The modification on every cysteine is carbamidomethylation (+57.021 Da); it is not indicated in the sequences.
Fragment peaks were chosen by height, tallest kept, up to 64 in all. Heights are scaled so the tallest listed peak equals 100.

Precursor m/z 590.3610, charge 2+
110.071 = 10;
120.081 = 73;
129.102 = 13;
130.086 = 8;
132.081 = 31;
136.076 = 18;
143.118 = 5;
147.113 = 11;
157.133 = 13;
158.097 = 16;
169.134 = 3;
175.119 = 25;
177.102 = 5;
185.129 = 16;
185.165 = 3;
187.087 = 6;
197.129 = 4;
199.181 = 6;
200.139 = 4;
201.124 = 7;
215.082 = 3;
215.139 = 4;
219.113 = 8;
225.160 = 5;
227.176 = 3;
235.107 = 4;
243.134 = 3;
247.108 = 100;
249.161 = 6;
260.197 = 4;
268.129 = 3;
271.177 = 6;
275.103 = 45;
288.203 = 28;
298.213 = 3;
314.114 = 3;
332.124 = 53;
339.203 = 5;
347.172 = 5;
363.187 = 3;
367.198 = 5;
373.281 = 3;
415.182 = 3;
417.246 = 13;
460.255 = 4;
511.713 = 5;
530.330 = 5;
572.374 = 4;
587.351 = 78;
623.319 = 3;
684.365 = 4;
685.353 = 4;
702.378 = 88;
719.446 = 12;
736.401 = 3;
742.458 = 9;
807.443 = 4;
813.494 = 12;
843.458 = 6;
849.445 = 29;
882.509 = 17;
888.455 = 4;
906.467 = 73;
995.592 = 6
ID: LAIYFAQLIK 0.99
Formula: C59H94N12O13
Precursor mass error: +0.9 ppm
Bond coverage: 7 of 9
Protein match: DUF2225 domain-containing protein (GQ588_14485, A0A857DMW6)
Organism: Dehalobacter restrictus
Measured neutral mass: 1178.707 Da
Fragment annotation:
110.071 = 10 unknown;
120.081 = 73 immonium F;
129.102 = 13 y1-H2O+;
130.086 = 8 y1-NH3+;
132.081 = 31 unknown;
136.076 = 18 immonium Y;
143.118 = 5 unknown;
147.113 = 11 y1+;
157.133 = 13 a2+;
158.097 = 16 unknown;
169.134 = 3 unknown;
175.119 = 25 unknown;
177.102 = 5 unknown;
185.129 = 16 b2+;
185.165 = 3 unknown;
187.087 = 6 unknown;
197.129 = 4 unknown;
199.181 = 6 unknown;
200.139 = 4 unknown;
201.124 = 7 unknown;
215.082 = 3 unknown;
215.139 = 4 unknown;
219.113 = 8 unknown;
225.160 = 5 unknown;
227.176 = 3 unknown;
235.107 = 4 unknown;
243.134 = 3 unknown;
247.108 = 100 unknown;
249.161 = 6 unknown;
260.197 = 4 y2+;
268.129 = 3 unknown;
271.177 = 6 unknown;
275.103 = 45 unknown;
288.203 = 28 unknown;
298.213 = 3 b3+;
314.114 = 3 unknown;
332.124 = 53 unknown;
339.203 = 5 unknown;
347.172 = 5 unknown;
363.187 = 3 unknown;
367.198 = 5 unknown;
373.281 = 3 y3+;
415.182 = 3 unknown;
417.246 = 13 unknown;
460.255 = 4 unknown;
511.713 = 5 unknown;
530.330 = 5 unknown;
572.374 = 4 y5+;
587.351 = 78 unknown;
623.319 = 3 unknown;
684.365 = 4 unknown;
685.353 = 4 unknown;
702.378 = 88 unknown;
719.446 = 12 y6+;
736.401 = 3 unknown;
742.458 = 9 unknown;
807.443 = 4 b7+;
813.494 = 12 unknown;
843.458 = 6 unknown;
849.445 = 29 unknown;
882.509 = 17 y7+;
888.455 = 4 unknown;
906.467 = 73 unknown;
995.592 = 6 y8+

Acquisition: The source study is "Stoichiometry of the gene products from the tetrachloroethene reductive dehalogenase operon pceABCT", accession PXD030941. The sample was obtained from Dehalobacter restrictus. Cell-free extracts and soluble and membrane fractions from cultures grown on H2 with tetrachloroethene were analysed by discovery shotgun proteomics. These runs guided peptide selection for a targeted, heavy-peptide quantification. The enzyme used for digestion was trypsin. Run on Orbitrap Exploris 480, fragmented with HCD.